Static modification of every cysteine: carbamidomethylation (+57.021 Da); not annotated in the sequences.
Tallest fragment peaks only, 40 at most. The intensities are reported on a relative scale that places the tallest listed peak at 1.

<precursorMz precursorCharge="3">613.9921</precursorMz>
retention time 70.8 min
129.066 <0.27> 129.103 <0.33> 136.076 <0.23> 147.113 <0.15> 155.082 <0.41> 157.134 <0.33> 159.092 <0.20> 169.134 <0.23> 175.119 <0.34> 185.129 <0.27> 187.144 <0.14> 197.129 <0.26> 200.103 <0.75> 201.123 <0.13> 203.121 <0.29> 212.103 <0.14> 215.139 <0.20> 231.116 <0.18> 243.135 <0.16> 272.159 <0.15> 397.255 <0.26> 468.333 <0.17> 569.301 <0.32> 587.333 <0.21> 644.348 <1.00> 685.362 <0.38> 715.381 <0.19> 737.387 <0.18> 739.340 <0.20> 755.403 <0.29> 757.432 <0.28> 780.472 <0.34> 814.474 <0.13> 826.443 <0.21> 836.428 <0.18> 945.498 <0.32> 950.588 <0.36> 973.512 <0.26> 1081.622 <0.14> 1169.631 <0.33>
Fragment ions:
* 200.10 = b3
* 1169.63 = y11
* 129.10 = y1-18
* 569.30 = y5
* 755.40 = y7
* 129.07 = b2
* 397.26 = y3
* 973.51 = y9
* 826.44 = y8
* 272.16 = internal SAL
* 147.11 = y1
Top hit: GAAASALEPVFASVGN(deam)HLK - good
PTMs: deamidation on N16 | Intensity explained: 30% | Bond coverage: 9 of 18 | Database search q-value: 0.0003 | Species: Myxococcus xanthus | Neutral mass: 1838.954 Da

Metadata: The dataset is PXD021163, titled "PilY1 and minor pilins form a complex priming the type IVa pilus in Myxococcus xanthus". Sampled organism(s): Myxococcus xanthus DK 1622. Conditions of this sample: strain: DK1622 derivative. Digestion: trypsin. For these measurements the instrument was Q Exactive.